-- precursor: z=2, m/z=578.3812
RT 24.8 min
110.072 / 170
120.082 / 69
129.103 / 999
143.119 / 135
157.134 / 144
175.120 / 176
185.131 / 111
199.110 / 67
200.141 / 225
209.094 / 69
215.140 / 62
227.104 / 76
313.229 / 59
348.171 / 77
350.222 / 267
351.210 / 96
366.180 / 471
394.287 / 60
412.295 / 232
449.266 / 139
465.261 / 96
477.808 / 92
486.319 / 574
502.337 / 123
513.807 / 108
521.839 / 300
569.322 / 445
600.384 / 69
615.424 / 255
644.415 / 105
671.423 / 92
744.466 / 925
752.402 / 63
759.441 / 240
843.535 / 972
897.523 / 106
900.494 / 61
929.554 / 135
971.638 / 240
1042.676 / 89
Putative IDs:
1) IAKVELTILR, probability 99%
PTMs: none
Calculated mass: 1154.7387 Da
Precursor mass error: +7.9 ppm
Matched intensity: 53%
Backbone bonds with an ion: 7 of 9
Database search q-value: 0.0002
Source protein: Transcription antitermination protein NusB (nusB, A0A4P6HS89)
Residues: 91-100
Order taken from the database: T7-L9
Matched peaks:
110.072 / 170 [?]
120.082 / 69 [?]
129.103 / 999 [?]
143.119 / 135 [?]
157.134 / 144 [a(2)]
175.120 / 176 [y(1)]
185.131 / 111 [b(2)]
199.110 / 67 [?]
200.141 / 225 [int AK]
209.094 / 69 [?]
215.140 / 62 [int LT]
227.104 / 76 [?]
313.229 / 59 [b(3)]
348.171 / 77 [?]
350.222 / 267 [?]
351.210 / 96 [?]
366.180 / 471 [?]
394.287 / 60 [b(4)-H2O]
412.295 / 232 [b(4)]
449.266 / 139 [?]
465.261 / 96 [?]
477.808 / 92 [y(8)-NH3(2+)]
486.319 / 574 [y(8)(2+)]
502.337 / 123 [y(4)]
513.807 / 108 [?]
521.839 / 300 [y(9)(2+)]
569.322 / 445 [?]
600.384 / 69 [?]
615.424 / 255 [y(5)]
644.415 / 105 [?]
671.423 / 92 [?]
744.466 / 925 [y(6)]
752.402 / 63 [?]
759.441 / 240 [?]
843.535 / 972 [y(7)]
897.523 / 106 [?]
900.494 / 61 [?]
929.554 / 135 [?]
971.638 / 240 [y(8)]
1042.676 / 89 [y(9)]

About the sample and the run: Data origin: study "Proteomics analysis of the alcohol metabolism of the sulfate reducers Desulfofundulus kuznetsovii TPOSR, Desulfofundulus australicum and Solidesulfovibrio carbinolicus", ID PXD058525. Sample conditions: material: cells; genotype: wild type; treatment: electron donor: ethanol; dose: 20 mM; medium: sulfate basal medium with cobalt and vitamin B12; time: mid-exponential phase. Protein cleavage by trypsin. Spectra were recorded on Orbitrap Exploris 480 using HCD fragmentation.